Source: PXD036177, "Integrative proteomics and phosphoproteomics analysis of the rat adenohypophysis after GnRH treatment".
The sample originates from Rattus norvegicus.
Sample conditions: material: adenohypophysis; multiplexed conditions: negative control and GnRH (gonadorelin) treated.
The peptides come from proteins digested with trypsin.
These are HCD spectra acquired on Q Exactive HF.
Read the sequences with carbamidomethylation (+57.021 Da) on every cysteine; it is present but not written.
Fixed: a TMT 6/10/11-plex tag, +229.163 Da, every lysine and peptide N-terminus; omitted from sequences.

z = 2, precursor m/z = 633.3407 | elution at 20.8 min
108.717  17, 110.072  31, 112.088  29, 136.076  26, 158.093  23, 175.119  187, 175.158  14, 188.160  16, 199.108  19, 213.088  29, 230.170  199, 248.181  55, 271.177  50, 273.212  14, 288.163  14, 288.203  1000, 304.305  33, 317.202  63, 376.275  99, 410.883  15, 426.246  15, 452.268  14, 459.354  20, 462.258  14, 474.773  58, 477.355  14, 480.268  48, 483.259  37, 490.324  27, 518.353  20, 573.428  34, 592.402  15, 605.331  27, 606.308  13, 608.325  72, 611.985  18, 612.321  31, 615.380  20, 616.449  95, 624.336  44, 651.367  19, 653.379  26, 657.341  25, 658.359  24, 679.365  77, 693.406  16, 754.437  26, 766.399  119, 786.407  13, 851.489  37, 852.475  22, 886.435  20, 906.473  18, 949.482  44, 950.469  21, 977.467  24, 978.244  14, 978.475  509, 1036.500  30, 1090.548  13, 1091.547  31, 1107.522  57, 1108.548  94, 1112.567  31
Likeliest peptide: SYQASPDLR - 99%
Modifications: only the fixed ones
Calculated monoisotopic mass: 1264.6615 Da
Matched intensity: 69%
Order not shown by the fragments: P6-D7
Marked peaks:
112.088,R-NH3 immonium
136.076,Y immonium
158.093,y_1-NH3
175.119,y_1
213.088,int PD
230.170,tag ion
271.177,y_2-NH3
288.203,y_2
317.202,b_1
452.268,a_2
462.258,b_2-H2O
480.268,b_2
483.259,y_4-NH3
608.325,b_3
624.336,parent-H2O++
651.367,a_4
658.359,y_6
679.365,b_4
766.399,b_5
786.407,y_7
949.482,y_8
978.475,b_7
1091.547,b_8